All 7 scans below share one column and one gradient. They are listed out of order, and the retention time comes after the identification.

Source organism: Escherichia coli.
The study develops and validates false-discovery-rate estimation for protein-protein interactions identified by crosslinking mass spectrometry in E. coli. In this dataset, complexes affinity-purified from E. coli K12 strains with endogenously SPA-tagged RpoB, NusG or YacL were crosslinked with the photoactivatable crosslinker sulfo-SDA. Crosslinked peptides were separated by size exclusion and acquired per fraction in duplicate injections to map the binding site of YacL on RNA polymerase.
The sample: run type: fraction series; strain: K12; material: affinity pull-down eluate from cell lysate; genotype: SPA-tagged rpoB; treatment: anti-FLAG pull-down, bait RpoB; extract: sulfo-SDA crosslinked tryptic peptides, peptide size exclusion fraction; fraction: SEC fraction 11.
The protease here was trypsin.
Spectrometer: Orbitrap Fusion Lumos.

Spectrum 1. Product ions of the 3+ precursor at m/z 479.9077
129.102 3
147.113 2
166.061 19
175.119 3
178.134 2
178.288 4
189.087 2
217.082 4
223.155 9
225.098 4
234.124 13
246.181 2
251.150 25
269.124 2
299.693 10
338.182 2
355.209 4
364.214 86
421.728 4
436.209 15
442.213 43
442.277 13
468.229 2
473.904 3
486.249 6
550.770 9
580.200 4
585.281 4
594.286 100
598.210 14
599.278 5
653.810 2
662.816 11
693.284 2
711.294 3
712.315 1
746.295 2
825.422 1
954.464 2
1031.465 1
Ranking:
- IHSEEDERPIGR | 99%
Fragment annotation: 175.119: y1, 189.087: int(SE-CO), 217.082: int(SE), 223.155: a2, 225.098: int(HS), 251.150: b2, 299.693: y5++, 338.182: b3, 355.209: y6-H2O++, 364.214: y6++, 421.728: y7++, 442.213: y11+++, 442.277: y4, 473.904: parent-H2O+++, 486.249: y8++, 550.770: y9++, 585.281: y10-H2O++, 594.286: y10++, 653.810: y11-H2O++, 662.816: y11++, 693.284: b6-H2O, 711.294: b6, 825.422: y7-NH3, 954.464: y8-NH3
RT: 30.0 min

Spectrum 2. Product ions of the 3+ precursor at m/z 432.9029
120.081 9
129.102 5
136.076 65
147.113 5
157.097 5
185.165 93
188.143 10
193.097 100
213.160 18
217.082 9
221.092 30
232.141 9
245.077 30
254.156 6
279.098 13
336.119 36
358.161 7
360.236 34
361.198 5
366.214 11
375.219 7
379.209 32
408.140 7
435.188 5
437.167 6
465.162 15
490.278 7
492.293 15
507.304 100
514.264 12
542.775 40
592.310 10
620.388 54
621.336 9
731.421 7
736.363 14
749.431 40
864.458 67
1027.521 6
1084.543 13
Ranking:
- IVGYDEIFGRK | 99%
Fragment annotation: 120.081: immonium F, 129.102: y1-H2O, 136.076: immonium Y, 147.113: y1, 157.097: int(VG), 185.165: a2, 193.097: int(GY-CO), 213.160: b2, 217.082: int(DE-CO), 221.092: int(GY), 245.077: int(DE), 254.156: y4++, 279.098: int(YD), 336.119: int(GYD), 358.161: int(DEI), 360.236: y3, 361.198: int(FGR), 366.214: y6-H2O++, 375.219: y6++, 408.140: int(YDE), 435.188: int(VGYD), 465.162: int(GYDE), 490.278: y4-NH3, 507.304: y4, 514.264: y8++, 542.775: y9++, 592.310: y10++, 620.388: y5, 731.421: y6-H2O, 749.431: y6, 864.458: y7, 1027.521: y8, 1084.543: y9
RT: 57.9 min

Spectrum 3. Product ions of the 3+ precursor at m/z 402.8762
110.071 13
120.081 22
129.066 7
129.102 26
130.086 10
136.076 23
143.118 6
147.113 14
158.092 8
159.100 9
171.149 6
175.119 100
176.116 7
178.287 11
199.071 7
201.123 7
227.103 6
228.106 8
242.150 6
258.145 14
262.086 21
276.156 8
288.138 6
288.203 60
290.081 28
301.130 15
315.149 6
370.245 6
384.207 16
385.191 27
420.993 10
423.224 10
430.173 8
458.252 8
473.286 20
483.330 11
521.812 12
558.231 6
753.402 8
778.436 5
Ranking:
- GAYHEILFEK | 99%
Fragment annotation: 110.071: immonium H, 120.081: immonium F, 129.066: b2, 129.102: y1-H2O, 130.086: y1-NH3, 136.076: immonium Y, 147.113: y1, 258.145: y2-H2O, 276.156: y2, 423.224: y3, 430.173: int(YHE), 458.252: y7++, 558.231: b5, 778.436: y6
RT: 43.4 min

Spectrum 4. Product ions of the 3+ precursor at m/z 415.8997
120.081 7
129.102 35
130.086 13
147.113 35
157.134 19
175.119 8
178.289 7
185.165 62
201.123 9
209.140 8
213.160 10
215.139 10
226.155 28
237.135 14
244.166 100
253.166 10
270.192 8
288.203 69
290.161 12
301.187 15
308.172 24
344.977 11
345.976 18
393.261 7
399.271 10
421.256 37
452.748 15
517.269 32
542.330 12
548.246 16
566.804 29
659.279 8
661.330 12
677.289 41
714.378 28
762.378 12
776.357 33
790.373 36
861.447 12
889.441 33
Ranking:
- LVEFRDELPK | 99%
Fragment annotation: 120.081: immonium F, 129.102: y1-H2O, 130.086: y1-NH3, 147.113: y1, 185.165: a2, 213.160: b2, 226.155: y2-H2O, 244.166: y2, 452.748: y7++, 517.269: y8++, 548.246: int(EFRD), 566.804: y9++, 861.447: a7, 889.441: b7
RT: 49.3 min

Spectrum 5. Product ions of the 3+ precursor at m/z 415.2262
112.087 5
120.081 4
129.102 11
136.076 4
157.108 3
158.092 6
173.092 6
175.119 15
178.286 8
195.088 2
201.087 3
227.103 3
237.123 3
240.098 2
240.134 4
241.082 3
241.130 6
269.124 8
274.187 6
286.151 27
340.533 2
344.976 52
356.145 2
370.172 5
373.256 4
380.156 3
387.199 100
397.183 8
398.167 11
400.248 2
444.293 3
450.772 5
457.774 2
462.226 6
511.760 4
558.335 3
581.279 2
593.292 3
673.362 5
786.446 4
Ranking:
- AEEKIDNAVVR | 99%
Fragment annotation: 112.087: immonium R-NH3, 157.108: y1-H2O, 158.092: y1-NH3, 173.092: a2, 175.119: y1, 201.087: b2, 274.187: y2, 373.256: y3, 444.293: y4, 457.774: y8++, 558.335: y5, 673.362: y6, 786.446: y7
RT: 27.8 min

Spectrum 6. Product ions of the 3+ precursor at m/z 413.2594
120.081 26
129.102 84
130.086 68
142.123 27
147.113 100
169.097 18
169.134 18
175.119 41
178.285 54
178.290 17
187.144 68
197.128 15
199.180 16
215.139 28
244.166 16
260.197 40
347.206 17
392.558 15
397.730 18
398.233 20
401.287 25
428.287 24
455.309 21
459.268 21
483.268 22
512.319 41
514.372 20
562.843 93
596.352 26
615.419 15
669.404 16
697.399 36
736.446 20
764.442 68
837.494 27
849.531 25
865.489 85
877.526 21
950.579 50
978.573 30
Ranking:
- ITGTARPLPAIK | 99%
Fragment annotation: 129.102: y1-H2O, 130.086: y1-NH3, 147.113: y1, 169.097: int(PA), 187.144: a2, 197.128: b2-H2O, 215.139: b2, 244.166: a3, 260.197: y2, 428.287: y4, 512.319: y10++, 562.843: y11++, 669.404: a7, 697.399: b7, 950.579: a10, 978.573: b10
RT: 35.4 min

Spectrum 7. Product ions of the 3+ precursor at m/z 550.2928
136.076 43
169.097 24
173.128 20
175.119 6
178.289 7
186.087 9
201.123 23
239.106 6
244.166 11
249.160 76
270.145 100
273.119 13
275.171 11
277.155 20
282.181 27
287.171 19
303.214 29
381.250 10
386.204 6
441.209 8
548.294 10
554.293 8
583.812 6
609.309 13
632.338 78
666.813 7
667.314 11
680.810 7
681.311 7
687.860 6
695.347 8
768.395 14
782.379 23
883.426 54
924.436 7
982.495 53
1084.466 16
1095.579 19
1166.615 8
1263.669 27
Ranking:
- ISGQPAIVTSYNDKR | 99%
Fragment annotation: 136.076: immonium Y, 169.097: int(PA), 173.128: a2, 175.119: y1, 186.087: int(GQ), 201.123: b2, 273.119: int(SGQ), 282.181: int(PAI), 303.214: y2, 381.250: int(PAIV), 386.204: b4, 548.294: y9++, 554.293: b6, 583.812: y10++, 632.338: y11++, 687.860: y12-NH3++, 695.347: y5, 768.395: y14++, 782.379: y6, 883.426: y7, 982.495: y8, 1095.579: y9, 1166.615: y10, 1263.669: y11
RT: 38.3 min